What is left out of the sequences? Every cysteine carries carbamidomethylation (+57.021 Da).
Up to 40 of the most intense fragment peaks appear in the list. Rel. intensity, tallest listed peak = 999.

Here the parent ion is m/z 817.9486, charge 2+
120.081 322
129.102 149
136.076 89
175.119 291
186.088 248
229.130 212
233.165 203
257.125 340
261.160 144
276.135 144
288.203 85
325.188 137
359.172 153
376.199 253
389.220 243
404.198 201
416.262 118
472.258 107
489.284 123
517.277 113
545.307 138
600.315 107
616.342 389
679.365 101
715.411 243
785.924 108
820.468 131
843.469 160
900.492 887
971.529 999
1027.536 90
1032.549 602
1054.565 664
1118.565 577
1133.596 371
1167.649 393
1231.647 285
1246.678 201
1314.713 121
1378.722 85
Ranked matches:
* LFQITPDKIQFER (0.99)
Modifications: none
Elemental formula: C76H119N19O21
Theoretical neutral mass: 1633.8828 Da
Error: -0.1 ppm
Taxon: Homo sapiens
Fragment matches:
imm F: 120.081
y1: 175.119
a2: 233.165
b2: 261.160
b3: 389.220
y11-NH3++: 679.365
y6: 820.468
y8: 1032.549
y9: 1133.596
b10-NH3: 1167.649
y10: 1246.678
b11-NH3: 1314.713

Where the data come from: This sample is of Homo sapiens origin. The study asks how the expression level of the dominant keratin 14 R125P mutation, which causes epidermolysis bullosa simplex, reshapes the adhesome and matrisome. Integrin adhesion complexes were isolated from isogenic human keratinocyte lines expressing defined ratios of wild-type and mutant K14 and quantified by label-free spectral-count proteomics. The sample: material: integrin adhesion complexes from keratinocytes; time: 72 h culture; extract: DTBP-crosslinked integrin adhesion complex isolation, in-gel trypsin digestion. The digesting enzyme was trypsin. Measured on Q Exactive HF.